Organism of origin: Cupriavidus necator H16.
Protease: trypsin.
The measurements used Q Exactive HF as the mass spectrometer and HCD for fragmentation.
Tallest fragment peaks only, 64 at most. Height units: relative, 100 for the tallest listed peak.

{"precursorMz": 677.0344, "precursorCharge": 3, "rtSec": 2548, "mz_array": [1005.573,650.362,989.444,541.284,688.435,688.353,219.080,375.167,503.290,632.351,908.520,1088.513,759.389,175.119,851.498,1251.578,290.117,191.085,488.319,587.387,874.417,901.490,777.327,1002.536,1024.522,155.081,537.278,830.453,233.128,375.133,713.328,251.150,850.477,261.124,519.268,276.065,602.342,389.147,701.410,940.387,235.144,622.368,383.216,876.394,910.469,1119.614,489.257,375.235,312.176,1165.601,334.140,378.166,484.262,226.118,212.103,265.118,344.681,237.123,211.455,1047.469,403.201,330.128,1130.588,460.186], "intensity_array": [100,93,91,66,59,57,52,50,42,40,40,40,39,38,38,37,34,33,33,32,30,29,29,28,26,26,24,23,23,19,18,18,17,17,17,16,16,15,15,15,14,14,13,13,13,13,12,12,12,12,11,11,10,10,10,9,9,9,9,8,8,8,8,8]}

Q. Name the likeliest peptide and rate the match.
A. LHGQTIPYNPGYTVLTVR
Chance of being right: 99%

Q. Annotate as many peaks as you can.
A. y1 = 175.119, b2 = 251.150, int. PYN = 375.167, y3 = 375.235, y4 = 488.319, y9++ = 503.290, b5-H2O = 519.268, b5 = 537.278, y5 = 587.387, a6 = 622.368, b6-H2O = 632.351, b6 = 650.362, y6 = 688.435, y7 = 851.498, y8 = 908.520, b8 = 910.469, y9 = 1005.573, b9 = 1024.522, y10 = 1119.614
Looks chimeric with: STYTAEVLWQR [z=2] - y3 = 489.257, y4 = 602.342, y5 = 701.410, y6 = 830.453, y7 = 901.490, y8 = 1002.536, y9 = 1165.601